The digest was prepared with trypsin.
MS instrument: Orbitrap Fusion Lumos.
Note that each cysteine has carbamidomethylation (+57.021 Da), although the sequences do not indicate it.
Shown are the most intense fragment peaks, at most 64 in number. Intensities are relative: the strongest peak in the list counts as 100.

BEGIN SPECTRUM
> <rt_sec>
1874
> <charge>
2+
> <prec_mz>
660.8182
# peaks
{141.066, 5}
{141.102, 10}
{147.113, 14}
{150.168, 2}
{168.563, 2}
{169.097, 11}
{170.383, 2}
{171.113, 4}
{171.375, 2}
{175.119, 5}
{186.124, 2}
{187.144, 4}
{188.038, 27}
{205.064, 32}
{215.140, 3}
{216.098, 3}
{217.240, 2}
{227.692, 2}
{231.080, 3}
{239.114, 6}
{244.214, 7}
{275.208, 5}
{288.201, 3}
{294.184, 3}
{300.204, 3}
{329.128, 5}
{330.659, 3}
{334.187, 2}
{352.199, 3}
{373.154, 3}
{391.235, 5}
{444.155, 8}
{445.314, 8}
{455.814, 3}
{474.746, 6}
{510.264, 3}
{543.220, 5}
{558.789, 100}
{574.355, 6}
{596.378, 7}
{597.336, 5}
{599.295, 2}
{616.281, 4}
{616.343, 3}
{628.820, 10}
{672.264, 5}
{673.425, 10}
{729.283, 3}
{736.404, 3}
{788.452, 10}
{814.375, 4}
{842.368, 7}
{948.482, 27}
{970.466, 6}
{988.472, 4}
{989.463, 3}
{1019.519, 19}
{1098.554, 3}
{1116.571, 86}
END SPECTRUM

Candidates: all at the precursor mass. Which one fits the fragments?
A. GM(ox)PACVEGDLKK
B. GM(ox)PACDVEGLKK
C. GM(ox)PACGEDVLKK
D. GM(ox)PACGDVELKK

It is B, GM(ox)PACDVEGLKK. Compare the matched b and y ions: 11 for A, 14 for B, 11 for C and 11 for D.

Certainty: confident, 99%
Fragment ions: 141.07 is b2-CH4SO; 141.10 is int. PA-CO; 147.11 is y1; 169.10 is int. PA; 171.11 is int. GL; 205.06 is b2; 275.21 is y2; 329.13 is int. PAC; 373.15 is b4; 444.16 is int. PACD; 445.31 is y4; 474.75 is y8 2+; 510.26 is y9 2+; 543.22 is int. PACDV; 558.79 is y10 2+; 574.36 is y5; 628.82 is p-CH4SO 2+; 672.26 is int. PACDVE; 673.43 is y6; 788.45 is y7; 948.48 is y8; 1019.52 is y9; 1098.55 is y10-H2O; 1116.57 is y10